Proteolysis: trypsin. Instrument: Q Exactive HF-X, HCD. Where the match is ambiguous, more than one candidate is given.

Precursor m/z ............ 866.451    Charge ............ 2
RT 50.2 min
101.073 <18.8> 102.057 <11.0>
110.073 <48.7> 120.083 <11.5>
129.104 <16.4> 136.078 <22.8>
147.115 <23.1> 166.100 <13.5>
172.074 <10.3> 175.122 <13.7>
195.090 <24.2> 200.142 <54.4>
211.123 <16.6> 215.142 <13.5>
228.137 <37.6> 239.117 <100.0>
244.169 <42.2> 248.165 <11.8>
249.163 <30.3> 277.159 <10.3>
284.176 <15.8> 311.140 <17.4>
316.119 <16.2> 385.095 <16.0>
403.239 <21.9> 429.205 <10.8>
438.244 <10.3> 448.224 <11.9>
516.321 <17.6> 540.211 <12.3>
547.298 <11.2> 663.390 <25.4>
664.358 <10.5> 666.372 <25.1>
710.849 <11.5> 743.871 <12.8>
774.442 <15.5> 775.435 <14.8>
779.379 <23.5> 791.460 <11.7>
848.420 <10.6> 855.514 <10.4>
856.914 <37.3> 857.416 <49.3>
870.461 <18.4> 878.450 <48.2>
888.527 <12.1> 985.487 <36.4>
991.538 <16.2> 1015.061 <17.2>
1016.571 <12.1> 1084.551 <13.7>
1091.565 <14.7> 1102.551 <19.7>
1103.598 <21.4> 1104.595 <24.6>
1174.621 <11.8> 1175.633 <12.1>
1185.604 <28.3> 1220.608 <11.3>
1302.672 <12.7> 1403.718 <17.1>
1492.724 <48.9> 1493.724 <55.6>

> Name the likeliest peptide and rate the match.
1. YIGNVTVN(+0.98)GFPGIDHK (firm, 99%)

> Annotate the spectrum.
110.073: immonium H; 985.487: y9; 249.163: a2; 1185.604: y11; 666.372: y6; 147.115: y1; 136.078: immonium Y; 870.461: y8; 129.104: y1-H2O; 284.176: y2; 1084.551: y10; 448.224: b4; 120.083: immonium F; 1220.608: b12; 547.298: b5; 277.159: b2